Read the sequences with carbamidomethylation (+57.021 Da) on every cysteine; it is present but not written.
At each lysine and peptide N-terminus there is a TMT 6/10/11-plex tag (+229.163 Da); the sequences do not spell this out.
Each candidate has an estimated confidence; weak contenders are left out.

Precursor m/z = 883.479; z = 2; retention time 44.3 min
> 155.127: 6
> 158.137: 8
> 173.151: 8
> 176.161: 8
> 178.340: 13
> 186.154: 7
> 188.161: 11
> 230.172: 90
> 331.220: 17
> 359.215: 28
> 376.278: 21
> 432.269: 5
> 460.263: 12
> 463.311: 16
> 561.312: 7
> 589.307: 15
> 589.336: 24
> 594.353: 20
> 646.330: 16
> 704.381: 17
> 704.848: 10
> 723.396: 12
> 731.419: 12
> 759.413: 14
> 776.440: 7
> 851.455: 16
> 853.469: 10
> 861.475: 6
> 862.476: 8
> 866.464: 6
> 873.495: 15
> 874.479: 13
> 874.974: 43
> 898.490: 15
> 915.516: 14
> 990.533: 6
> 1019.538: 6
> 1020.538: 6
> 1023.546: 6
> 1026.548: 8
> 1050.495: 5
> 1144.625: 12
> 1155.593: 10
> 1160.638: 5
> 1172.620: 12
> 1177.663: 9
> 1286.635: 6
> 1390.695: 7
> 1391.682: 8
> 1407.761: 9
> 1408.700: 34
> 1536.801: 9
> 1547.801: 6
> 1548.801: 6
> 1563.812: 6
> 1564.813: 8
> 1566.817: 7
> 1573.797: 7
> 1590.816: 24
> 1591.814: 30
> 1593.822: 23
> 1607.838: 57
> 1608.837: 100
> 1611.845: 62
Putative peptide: ETEGLRQEMSK, probability 0.99
Modified residues: only the fixed ones
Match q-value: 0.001
Protein match: Apolipoprotein A-I (APOA1, P02647)
Position in protein: 102-112
Observed mass: 1764.943 Da
Marked peaks:
376.278 → y1+
463.311 → y2+
594.353 → y3+
723.396 → y4+
851.455 → y5+
1177.663 → y8+
589.336 → y8++
1407.761 → y10+
704.381 → y10++
359.215 → b1+
460.263 → b2+
589.307 → b3+
646.330 → b4+
759.413 → b5+
915.516 → b6+
1172.620 → b8+
1390.695 → b10+
990.533 → y6-NH3+
1160.638 → y8-NH3+
898.490 → b6-NH3+
1026.548 → b7-NH3+
1155.593 → b8-NH3+
1286.635 → b9-NH3+
331.220 → a1+
432.269 → a2+
561.312 → a3+
731.419 → a5+
1144.625 → a8+
874.479 → precursor-H2O++
874.974 → precursor-NH3++
230.172 → cleaved tag

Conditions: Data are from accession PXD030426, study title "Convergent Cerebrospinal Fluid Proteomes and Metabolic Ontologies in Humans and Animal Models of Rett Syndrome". The study covers Homo sapiens and Rattus norvegicus. The study compares proteomes of wild type and Mecp2 knockout rat cortex, hippocampus and cerebrospinal fluid at postnatal day 25, cerebrospinal fluid of Rett syndrome patients before and after recombinant IGF-1 treatment, and LUHMES neurons carrying Mecp2 knockout or disease-associated point mutations. Tissue and cell samples were TMT-labelled; cerebrospinal fluid was measured label-free. Only two TMT pooled runs are deposited here. Tissue lysed in 8 M urea Tris buffer with protease and phosphatase inhibitors, trypsin digested overnight, TMT labelled and pooled; analysed on Orbitrap Fusion Lumos. The digest was prepared with trypsin. Fragmentation was carried out by HCD, with Orbitrap Fusion Lumos as the instrument.